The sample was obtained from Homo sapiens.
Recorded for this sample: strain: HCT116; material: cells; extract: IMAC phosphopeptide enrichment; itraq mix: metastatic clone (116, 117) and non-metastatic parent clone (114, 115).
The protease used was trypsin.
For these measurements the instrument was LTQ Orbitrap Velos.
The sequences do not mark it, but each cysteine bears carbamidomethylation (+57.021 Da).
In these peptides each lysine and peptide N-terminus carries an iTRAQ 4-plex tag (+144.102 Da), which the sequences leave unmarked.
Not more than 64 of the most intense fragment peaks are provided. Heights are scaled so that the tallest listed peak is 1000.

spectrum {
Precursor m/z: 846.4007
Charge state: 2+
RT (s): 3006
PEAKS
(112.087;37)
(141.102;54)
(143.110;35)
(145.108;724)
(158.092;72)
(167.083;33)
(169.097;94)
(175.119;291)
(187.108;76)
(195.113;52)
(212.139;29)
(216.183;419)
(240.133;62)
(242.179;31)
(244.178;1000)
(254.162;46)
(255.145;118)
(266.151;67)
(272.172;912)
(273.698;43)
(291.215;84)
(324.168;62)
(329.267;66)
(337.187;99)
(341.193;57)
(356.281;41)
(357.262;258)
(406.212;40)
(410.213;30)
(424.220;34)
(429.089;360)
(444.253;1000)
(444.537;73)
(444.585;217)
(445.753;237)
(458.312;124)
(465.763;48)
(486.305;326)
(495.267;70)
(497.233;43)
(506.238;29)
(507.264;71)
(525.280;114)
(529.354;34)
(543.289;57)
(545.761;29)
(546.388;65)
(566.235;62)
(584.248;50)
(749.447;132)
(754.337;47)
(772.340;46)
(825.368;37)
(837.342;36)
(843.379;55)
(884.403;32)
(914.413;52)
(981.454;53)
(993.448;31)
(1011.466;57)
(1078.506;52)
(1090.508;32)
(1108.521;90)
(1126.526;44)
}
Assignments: 175.119 [y1+ +R], 272.172 [y2+ +P], 244.178 [b1+ +V], 357.262 [b2+ +I], 486.305 [b3+ +E], 158.092 [y1-NH3+], 254.162 [y2-H2O+], 255.145 [y2-NH3+], 341.193 [y3-H3PO4+], 525.280 [y5-H3PO4+], 772.340 [y7-H3PO4+], 843.379 [y8-H3PO4+], 914.413 [y9-H3PO4+], 1011.466 [y10-H3PO4+], 506.238 [y10-H3PO4++], 1108.521 [y11-H3PO4+], 216.183 [a1+], 329.267 [a2+], 458.312 [a3+], 141.102 [int PA-CO], 169.097 [int PA], 195.113 [int PP], 240.133 [int PAA], 266.151 [int PPA], 337.187 [int PPAA], 424.220 [int PPAAS], 584.248 [int PPAASC], 112.087 [imm(R-NH3)], 145.108 [tag ion]
Interpretation: VIEPPAASCPSS[Phospho]PR - fairly confident / VIEPPAAS[Phospho]CPSSPR - doubtful
Modifications: phosphorylation on S12
Formula: C66[13C]3H115N19[15N]O25PS
Calculated mass: 1690.7872 Da
Precursor error: -0.2 ppm
Cleavages seen: 5 of 13
Protein match: Ral guanine nucleotide dissociation stimulator-like 3 (RGL3, Q3MIN7)
Taxon: Homo sapiens
Neutral mass: 1690.787 Da
Order not fixed by the main ion series: P4-S12